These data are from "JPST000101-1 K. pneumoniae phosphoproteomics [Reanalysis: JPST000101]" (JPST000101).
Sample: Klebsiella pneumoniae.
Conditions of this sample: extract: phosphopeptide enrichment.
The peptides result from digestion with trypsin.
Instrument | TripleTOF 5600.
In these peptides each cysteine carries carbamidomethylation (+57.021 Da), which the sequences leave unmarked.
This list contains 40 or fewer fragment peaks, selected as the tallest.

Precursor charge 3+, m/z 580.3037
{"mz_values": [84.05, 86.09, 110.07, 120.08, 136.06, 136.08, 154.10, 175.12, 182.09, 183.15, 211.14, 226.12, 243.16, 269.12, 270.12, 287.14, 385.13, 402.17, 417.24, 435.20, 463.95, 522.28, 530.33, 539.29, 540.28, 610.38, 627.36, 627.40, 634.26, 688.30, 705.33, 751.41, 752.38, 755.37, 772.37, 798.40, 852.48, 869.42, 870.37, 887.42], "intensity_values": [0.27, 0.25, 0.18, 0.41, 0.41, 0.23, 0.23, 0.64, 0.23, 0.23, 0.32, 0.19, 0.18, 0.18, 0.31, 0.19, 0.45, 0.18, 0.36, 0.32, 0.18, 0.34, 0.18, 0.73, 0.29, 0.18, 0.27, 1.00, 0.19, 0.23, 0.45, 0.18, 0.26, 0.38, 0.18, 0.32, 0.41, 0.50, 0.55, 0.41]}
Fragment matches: 175.12 [y1] | 417.24 [y3] | 530.33 [y4] | 852.48 [y7] | 772.37 [b7] | 887.42 [b8] | 287.14 [y2-17] | 870.37 [b8-17] | 435.20 [b8-18^2] | 385.13 [internal-PGDD] | 86.09 [L/I immonium] | 120.08 [F immonium]
Leading candidate: QAFRPGDDPQPLIER, probability 90%
Elemental formula: C76H119N23O24
Matched intensity: 34%
Cleavages seen: 5 of 14
Residues whose order the peaks leave open: Q1-D7, P9-P11, I13-E14